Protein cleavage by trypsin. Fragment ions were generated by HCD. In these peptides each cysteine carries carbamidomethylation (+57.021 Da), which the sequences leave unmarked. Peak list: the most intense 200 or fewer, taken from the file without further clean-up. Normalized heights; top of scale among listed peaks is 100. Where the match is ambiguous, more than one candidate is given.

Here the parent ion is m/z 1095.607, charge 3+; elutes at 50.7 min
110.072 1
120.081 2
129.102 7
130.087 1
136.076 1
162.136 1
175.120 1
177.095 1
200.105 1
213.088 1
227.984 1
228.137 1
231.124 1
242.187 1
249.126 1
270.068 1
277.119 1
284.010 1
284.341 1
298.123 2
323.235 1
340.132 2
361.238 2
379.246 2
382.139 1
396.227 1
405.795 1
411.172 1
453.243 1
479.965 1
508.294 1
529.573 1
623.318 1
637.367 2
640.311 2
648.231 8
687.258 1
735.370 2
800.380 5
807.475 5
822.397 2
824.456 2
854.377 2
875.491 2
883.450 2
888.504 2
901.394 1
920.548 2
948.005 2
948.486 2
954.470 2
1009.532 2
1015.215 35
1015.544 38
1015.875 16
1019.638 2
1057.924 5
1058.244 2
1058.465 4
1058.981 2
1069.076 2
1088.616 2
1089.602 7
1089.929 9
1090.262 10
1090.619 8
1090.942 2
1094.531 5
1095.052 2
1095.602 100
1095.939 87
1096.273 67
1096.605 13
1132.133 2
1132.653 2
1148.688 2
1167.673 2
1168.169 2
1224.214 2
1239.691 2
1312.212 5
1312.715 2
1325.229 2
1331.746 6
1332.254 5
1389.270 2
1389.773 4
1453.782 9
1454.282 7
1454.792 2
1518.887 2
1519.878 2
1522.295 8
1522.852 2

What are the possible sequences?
{"LKHEDTNLASSTIVKEGANKEVLGILVSYR": "99%"}

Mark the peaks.
- imm(H), 110.072
- imm(Y), 136.076
- y1, 175.120
- b2, 242.187
- b3-H2O, 361.238
- b3, 379.246
- internal HED, 382.139
- b4, 508.294
- b5, 623.318
- y5, 637.367
- b12-H2O++, 640.311
- y7, 807.475
- y15++, 824.456
- y16++, 888.504
- y8, 920.548
- b18++, 948.005
- y28+++, 1015.215
- y28+++ 13C, 1015.544
- y28+++ 13C2, 1015.875
- y9, 1019.638
- b20++, 1069.076
- y20++, 1088.616
- parent-H2O+++, 1089.602
- parent-H2O+++ 13C, 1089.929
- parent-H2O+++ 13C2, 1090.262
- parent+++, 1095.602
- parent+++ 13C, 1095.939
- parent+++ 13C2, 1096.273
- parent+++ 13C3, 1096.605
- y21++, 1132.133
- y10, 1148.688
- y22++, 1167.673
- y22++ 13C, 1168.169
- y23++, 1224.214
- b23++, 1239.691
- y25++, 1331.746
- y25++ 13C, 1332.254
- y26++, 1389.270
- y26++ 13C, 1389.773
- y27++, 1453.782
- y27++ 13C, 1454.282
- y27++ 13C2, 1454.792
- y14, 1518.887
- y14 13C, 1519.878
- y28++, 1522.295